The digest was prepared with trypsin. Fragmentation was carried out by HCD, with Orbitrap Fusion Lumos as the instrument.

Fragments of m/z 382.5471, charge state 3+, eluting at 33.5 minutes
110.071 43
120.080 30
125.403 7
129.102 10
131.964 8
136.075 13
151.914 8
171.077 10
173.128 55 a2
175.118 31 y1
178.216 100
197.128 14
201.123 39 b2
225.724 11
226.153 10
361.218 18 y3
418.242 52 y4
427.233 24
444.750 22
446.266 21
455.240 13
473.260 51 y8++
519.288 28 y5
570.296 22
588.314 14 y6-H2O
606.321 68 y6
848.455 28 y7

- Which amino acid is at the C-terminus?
  Arginine, written R.

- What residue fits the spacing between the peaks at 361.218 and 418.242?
  That is a gap of 57.024, so it matches glycine (G) (residue mass 57.021).

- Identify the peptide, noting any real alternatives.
  ISPK(+114.04)STGSVR
How sure: firm, 99%